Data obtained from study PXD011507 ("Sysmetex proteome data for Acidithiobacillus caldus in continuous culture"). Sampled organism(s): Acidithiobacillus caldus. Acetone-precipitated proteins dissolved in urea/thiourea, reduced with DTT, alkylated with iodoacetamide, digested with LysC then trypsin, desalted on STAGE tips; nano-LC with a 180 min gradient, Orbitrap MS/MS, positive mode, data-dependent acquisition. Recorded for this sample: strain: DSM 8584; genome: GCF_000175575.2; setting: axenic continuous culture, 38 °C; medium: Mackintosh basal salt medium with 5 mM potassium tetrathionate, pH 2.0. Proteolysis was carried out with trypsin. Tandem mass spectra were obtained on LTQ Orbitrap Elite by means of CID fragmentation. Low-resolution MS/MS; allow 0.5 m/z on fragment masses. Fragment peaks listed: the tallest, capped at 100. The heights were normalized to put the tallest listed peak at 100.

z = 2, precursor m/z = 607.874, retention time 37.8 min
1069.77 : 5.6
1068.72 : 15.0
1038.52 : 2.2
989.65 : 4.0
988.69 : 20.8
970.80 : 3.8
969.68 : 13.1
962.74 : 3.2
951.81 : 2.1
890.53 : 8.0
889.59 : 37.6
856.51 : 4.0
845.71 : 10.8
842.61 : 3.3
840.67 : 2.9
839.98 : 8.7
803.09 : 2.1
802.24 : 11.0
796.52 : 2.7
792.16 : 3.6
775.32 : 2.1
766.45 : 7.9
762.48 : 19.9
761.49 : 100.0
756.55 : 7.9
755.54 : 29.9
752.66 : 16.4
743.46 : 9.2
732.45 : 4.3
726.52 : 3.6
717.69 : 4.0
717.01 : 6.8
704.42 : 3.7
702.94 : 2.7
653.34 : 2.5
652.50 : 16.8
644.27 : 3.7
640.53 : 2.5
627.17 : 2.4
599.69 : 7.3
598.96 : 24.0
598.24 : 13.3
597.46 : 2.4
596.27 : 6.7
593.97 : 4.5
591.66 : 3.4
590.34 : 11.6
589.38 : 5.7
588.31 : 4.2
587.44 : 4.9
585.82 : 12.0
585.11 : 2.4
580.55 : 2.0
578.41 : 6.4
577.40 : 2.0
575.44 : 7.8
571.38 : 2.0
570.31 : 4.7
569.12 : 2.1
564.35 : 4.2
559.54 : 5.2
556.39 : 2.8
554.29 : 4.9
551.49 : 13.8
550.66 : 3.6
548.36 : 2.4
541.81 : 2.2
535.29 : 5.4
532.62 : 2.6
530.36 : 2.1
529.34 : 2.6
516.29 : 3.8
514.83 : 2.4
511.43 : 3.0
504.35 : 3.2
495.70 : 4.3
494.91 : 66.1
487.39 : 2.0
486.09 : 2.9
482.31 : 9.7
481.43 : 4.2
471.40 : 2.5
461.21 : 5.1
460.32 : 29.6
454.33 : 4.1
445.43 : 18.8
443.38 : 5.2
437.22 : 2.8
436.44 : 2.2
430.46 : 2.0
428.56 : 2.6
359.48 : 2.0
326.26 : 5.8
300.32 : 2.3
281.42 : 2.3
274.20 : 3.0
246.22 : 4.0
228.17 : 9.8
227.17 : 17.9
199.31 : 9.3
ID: LLVKGEDTLVK - 99%
Mods: none
Share of listed intensity explained: 61%
Bonds covered: 10 of 10
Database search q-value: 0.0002
Neutral mass: 1213.733 Da
Identified fragments: y7+ 761.49, y9++ 494.91, y8+ 889.59, b7+ 755.54, y4+ 460.32, parent-H2O++ 598.96, y9+ 988.69, y7+ M+1 762.48, y8++ 445.43, b2+ 227.17, b10+ 1068.72, y10++ 551.49, b9+ 969.68, a2+ 199.31, y7-H2O+ 743.46, y8+ M+1 890.53, b7+ M+1 756.55, y5+ 575.44, b3+ 326.26, b10+ M+1 1069.77, y4-NH3+ 443.38, y4+ M+1 461.21, b4+ 454.33, y9+ M+1 989.65, b8+ 856.51, y2+ 246.22, b9+ M+1 970.80, y6+ 704.42, b5+ 511.43, b6+ 640.53, b4-H2O+ 436.44, y3+ 359.48